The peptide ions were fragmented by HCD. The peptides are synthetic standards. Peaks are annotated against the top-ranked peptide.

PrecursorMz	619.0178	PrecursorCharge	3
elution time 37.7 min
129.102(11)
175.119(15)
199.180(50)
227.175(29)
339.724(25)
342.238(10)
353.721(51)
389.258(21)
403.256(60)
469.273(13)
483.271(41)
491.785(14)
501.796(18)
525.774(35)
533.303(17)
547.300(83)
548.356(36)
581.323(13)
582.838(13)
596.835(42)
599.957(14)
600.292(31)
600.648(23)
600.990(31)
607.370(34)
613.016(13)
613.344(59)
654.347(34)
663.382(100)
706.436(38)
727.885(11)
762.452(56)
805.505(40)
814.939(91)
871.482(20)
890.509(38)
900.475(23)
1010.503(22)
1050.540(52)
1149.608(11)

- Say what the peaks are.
  663.38 is y5 | 814.94 is y13^2 | 547.30 is b9^2 | 403.26 is b7^2 | 613.34 is precursor-17^3 | 762.45 is y6 | 1050.54 is y8 | 353.72 is b6^2 | 199.18 is a2 | 596.84 is b10^2 | 483.27 is b8^2 | 805.51 is b7 | 890.51 is y7 | 706.44 is b6 | 548.36 is y4 | 525.77 is y8^2 | 607.37 is b5 | 654.35 is b11^2 | 227.18 is b2 | 871.48 is y14^2 | 175.12 is y1 | 581.32 is y14^3 | 613.02 is precursor-18^3 | 1149.61 is y9 | 727.89 is b12^2

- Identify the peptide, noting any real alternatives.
  #1 LLSRHVVC[+57.0215]QVDFIIR: high